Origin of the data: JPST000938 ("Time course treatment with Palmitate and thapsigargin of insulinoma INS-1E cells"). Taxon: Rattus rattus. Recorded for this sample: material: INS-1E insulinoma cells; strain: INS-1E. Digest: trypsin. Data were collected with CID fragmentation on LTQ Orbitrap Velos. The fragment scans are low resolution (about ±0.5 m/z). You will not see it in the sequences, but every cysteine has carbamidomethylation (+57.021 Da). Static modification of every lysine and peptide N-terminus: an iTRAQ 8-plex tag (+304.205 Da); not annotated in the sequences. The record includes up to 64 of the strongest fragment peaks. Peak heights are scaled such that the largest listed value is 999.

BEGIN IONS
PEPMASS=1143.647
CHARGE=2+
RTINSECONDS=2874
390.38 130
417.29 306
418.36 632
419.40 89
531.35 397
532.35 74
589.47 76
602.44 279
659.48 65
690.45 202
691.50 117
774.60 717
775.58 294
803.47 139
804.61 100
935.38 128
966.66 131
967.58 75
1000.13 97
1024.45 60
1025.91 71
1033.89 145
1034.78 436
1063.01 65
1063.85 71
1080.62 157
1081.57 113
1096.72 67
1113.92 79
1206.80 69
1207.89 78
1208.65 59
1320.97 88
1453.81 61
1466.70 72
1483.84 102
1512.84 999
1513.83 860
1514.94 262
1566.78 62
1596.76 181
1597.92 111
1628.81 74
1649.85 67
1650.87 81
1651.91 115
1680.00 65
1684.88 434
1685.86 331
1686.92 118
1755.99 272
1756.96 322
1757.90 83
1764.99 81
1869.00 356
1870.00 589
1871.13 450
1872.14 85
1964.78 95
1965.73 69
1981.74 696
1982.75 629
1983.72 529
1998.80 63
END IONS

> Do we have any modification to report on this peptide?
No.

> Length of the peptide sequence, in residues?
It has 15 residues.

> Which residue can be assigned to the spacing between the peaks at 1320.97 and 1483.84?
The two peaks differ by 162.87; this matches tyrosine (Y), residue mass 163.06.

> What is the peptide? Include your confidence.
ILAGDKNYITGDELR
Reliability: 99%
Other contenders: none

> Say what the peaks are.
1512.84 -> y10, 1513.83 -> y10 13C, 774.60 -> b5, 418.36 -> b1, 1870.00 -> b12, 1871.13 -> b12 13C, 1684.88 -> y12, 531.35 -> b2, 1869.00 -> y14, 1685.86 -> y12 13C, 1756.96 -> y13 13C, 417.29 -> y3, 775.58 -> b5 13C, 602.44 -> b3, 1755.99 -> y13, 690.45 -> y6, 1080.62 -> y9, 803.47 -> y7, 966.66 -> y8, 390.38 -> a1, 935.38 -> y14^2 or b12^2, 691.50 -> y6 13C, 1081.57 -> y9 13C, 1483.84 -> b8, 1000.13 -> b13^2, 419.40 -> b1 13C, 1320.97 -> b7, 589.47 -> y5, 967.58 -> y8 13C, 532.35 -> y4, 1206.80 -> b6, 1680.00 -> b10-H2O, 659.48 -> b4

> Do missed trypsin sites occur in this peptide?
Missed cleavage count: 1; located after K6.

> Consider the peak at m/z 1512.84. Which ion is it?
The ion observed at m/z 1512.84 is y10. It represents the last 10 residues (KNYITGDELR), charge 1+.

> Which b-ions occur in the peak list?
b1, b2, b3, b4, b5, b6, b7, b8, b12 and b13.

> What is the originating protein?
Alpha-actinin-1 (Actn1, Q9Z1P2, Rattus norvegicus), residues 835 to 849.